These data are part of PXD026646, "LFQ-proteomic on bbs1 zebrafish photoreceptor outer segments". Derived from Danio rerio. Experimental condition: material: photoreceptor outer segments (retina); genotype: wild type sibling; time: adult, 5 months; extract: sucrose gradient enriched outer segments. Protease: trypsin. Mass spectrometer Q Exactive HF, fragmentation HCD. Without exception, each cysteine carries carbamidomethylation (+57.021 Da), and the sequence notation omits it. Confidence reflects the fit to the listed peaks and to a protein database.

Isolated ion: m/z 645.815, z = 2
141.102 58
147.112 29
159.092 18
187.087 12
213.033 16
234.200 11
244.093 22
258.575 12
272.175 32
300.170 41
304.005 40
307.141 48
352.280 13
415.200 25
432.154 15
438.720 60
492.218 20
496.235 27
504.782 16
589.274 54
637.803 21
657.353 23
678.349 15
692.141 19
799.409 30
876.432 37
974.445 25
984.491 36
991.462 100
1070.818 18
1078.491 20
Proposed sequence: LWDIRDGQCK
How sure: confident, 99%
Mods: only the fixed ones
Monoisotopic mass: 1289.6187 Da
Protein match: Guanine nucleotide-binding protein G(I)/G(S)/G(T) subunit beta-3b isoform X1 (gnb3b, A0AC58HXX6)
Organism: Danio rerio
Order not shown by the fragments: I4-D6, G7-Q8
Annotated peaks: [(147.112, "y1"), (307.141, "y2"), (492.218, "y4"), (876.432, "y7"), (438.720, "y7^2"), (991.462, "y8"), (496.235, "y8^2"), (589.274, "y9^2"), (300.170, "b2"), (415.200, "b3"), (799.409, "b6"), (984.491, "b8"), (974.445, "y8-NH3"), (272.175, "a2"), (159.092, "imm W")]